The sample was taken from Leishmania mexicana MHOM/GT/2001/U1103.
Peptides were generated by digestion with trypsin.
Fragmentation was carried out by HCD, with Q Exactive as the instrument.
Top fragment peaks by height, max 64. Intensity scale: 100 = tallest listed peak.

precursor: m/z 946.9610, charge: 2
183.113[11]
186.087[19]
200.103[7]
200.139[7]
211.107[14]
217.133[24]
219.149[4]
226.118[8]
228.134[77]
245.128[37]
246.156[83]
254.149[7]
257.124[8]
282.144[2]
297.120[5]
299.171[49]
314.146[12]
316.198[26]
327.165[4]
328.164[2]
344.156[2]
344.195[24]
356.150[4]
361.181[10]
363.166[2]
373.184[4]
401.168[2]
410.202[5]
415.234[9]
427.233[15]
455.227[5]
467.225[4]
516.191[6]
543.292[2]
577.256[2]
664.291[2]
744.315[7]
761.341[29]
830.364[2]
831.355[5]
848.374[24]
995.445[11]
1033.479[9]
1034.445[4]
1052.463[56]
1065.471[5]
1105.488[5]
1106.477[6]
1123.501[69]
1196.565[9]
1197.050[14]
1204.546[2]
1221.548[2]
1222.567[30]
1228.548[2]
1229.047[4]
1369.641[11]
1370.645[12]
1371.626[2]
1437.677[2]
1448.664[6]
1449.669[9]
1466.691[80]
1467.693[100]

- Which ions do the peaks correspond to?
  {"246.16": "y(2)", "361.18": "y(3)", "577.26": "y(5)", "664.29": "y(6)", "761.34": "y(7)", "848.37": "y(8)", "995.45": "y(9)", "1052.46": "y(10)", "1123.50": "y(11)", "1222.57": "y(12)", "1369.64": "y(13)", "1466.69": "y(14)", "228.13": "b(2)", "299.17": "b(3)", "427.23": "b(4)", "344.16": "y(3)-NH3", "744.32": "y(7)-NH3", "830.36": "y(8)-H2O", "1034.45": "y(10)-H2O", "1105.49": "y(11)-H2O", "1106.48": "y(11)-NH3", "1449.67": "y(14)-NH3", "211.11": "b(2)-NH3", "282.14": "b(3)-NH3", "410.20": "b(4)-NH3", "200.14": "a(2)", "186.09": "int. NA", "200.10": "int. AQ", "217.13": "int. PF-CO", "226.12": "int. QP", "245.13": "int. PF", "314.15": "int. NAQ", "344.20": "int. PFV", "363.17": "int. AGFS", "373.18": "int. QPF", "401.17": "int. PSSE", "415.23": "int. PFVA", "516.19": "int. PSSED", "1370.65": "y(13) iso1", "1467.69": "y(14) iso1"}

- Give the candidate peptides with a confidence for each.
  LNAQPFVAGFSPSSEDAR
Estimated probability: 99%

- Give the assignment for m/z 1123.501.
  Identity of m/z 1123.501: y(11) - the last 11 residues (AGFSPSSEDAR), charge 1+.

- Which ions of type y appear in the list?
  y2, y3, y5, y6, y7, y8, y9, y10, y11, y12, y13 and y14.

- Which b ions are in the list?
  b2, b3 and b4.

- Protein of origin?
  Translation elongation factor 1-beta (LMXM_36_1430, E9ASR3), residues 11 to 28.